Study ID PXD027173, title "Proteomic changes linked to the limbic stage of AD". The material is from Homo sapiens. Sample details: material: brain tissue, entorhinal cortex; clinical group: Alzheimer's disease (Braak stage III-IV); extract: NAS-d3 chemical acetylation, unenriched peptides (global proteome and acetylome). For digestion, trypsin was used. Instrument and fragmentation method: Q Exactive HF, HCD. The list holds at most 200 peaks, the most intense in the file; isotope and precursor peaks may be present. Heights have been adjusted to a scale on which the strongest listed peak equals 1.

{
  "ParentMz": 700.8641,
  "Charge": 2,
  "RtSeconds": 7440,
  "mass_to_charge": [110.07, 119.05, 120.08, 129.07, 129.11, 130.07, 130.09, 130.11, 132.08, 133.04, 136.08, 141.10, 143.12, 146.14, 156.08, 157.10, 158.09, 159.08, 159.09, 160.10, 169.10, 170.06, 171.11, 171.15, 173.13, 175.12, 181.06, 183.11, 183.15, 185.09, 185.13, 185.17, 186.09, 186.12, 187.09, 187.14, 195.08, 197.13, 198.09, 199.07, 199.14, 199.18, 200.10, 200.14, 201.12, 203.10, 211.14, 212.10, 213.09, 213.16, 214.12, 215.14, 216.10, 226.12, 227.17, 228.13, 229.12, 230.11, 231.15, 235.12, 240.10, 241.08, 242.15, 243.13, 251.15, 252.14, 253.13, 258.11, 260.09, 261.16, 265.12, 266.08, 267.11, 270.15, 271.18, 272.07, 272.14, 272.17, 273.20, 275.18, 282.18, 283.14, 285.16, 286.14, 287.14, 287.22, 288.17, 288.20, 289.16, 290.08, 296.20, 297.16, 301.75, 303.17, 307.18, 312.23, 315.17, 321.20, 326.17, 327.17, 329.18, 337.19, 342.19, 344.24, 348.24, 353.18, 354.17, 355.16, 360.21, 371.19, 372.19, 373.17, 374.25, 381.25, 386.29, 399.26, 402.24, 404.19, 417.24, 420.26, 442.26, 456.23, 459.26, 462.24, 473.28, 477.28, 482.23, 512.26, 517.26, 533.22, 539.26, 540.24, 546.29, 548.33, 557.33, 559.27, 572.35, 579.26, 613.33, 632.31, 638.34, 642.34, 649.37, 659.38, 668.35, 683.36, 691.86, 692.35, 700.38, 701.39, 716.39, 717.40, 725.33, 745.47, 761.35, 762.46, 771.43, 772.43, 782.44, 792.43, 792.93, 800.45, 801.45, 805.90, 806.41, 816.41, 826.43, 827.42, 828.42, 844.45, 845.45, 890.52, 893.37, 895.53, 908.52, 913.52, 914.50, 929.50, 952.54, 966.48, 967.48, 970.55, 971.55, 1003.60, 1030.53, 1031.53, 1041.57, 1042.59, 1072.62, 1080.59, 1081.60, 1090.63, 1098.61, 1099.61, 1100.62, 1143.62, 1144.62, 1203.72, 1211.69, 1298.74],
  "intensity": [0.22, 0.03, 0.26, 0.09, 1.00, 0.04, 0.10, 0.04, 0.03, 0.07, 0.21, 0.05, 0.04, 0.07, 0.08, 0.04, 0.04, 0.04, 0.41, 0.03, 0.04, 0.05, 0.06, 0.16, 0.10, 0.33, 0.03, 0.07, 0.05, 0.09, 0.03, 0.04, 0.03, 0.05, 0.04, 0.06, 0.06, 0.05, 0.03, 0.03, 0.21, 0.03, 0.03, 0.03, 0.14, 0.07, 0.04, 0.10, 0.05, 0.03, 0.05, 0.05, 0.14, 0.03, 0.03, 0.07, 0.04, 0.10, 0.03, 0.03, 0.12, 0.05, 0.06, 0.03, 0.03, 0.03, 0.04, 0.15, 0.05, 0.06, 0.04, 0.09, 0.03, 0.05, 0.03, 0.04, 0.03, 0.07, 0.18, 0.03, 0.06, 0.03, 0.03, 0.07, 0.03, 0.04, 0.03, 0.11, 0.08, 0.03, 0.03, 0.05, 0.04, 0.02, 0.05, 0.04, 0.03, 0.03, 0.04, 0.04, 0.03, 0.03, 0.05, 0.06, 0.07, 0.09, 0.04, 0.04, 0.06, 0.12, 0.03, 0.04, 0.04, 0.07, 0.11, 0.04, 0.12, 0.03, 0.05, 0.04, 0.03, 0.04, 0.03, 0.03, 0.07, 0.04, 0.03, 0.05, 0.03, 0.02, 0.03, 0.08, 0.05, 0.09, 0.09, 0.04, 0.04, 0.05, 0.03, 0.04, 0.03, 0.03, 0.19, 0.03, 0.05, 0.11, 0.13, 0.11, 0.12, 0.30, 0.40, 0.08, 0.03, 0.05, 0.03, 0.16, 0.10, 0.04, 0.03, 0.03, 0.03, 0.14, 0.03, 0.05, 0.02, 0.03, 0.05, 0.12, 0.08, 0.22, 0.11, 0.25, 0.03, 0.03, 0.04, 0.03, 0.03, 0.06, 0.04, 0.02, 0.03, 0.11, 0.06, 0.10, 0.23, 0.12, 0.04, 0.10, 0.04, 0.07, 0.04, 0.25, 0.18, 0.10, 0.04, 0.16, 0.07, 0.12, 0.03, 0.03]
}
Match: QELWQGLEELR
Est. probability: 99%
Alternatives: none close
Modified residues: none
Formula: C62H97N17O20
Theoretical neutral mass: 1399.7096 Da
Precursor error: +2.9 ppm
Matched intensity: 23%
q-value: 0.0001
Measured neutral mass: 1399.714 Da
Assigned peaks: 158.09 [y1-17] | 159.09 [immonium W] | 160.10 [immonium W 13C] | 175.12 [y1] | 230.11 [a2] | 240.10 [b2-18] | 241.08 [b2-17] | 258.11 [b2] | 271.18 [y2-17] | 288.20 [y2] | 353.18 [b3-18] | 371.19 [b3] | 417.24 [y3] | 539.26 [b4-18] | 546.29 [y4] | 642.34 [y5-17] | 659.38 [y5] | 691.86 [p-18^2] | 716.39 [y6] | 717.40 [y6 13C] | 827.42 [y7-17] | 828.42 [y7-17 13C] | 844.45 [y7] | 845.45 [y7 13C] | 1030.53 [y8] | 1031.53 [y8 13C] | 1143.62 [y9] | 1144.62 [y9 13C]